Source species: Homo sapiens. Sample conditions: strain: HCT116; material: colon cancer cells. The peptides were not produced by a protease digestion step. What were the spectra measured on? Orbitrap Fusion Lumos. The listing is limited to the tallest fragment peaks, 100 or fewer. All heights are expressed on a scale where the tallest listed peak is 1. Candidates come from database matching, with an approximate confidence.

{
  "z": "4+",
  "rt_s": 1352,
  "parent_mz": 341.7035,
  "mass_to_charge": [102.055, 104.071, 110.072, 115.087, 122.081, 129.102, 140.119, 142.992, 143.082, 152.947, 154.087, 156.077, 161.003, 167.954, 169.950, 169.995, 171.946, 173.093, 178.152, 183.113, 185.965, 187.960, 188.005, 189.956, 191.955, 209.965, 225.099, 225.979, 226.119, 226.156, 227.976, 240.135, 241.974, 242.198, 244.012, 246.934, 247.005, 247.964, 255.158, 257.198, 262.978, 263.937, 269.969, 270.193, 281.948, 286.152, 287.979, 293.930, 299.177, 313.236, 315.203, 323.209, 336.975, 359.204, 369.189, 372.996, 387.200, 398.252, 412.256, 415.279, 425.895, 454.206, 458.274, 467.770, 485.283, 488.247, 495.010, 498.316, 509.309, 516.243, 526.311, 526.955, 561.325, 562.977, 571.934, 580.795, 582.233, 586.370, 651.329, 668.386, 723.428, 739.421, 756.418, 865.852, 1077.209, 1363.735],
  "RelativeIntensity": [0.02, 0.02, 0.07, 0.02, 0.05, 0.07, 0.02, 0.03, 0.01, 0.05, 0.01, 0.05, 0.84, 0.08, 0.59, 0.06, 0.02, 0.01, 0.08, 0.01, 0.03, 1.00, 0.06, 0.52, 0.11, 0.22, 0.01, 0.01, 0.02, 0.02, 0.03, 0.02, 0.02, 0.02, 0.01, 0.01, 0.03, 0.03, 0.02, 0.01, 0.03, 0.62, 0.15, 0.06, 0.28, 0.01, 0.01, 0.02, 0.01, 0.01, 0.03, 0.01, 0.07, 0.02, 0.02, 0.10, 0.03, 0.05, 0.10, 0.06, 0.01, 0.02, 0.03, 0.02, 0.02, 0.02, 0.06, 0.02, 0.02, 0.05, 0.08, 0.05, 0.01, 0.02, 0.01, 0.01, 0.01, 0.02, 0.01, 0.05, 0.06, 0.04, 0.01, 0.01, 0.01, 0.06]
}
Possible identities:
#1 RIAGQVAAANKKH	highly likely
Formula: C58H102N22O16
Monoisotopic mass: 1362.7844 Da
Explained intensity: 7%
Bond coverage: 7 of 12
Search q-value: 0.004
Ion assignments: 156.077 = y1; 299.177 = y5 2+; 668.386 = y6; 739.421 = y7; 270.193 = b2; 398.252 = b4; 526.311 = b5; 467.770 = b10-H2O 2+; 242.198 = a2; 313.236 = a3; 498.316 = a5; 110.072 = immonium H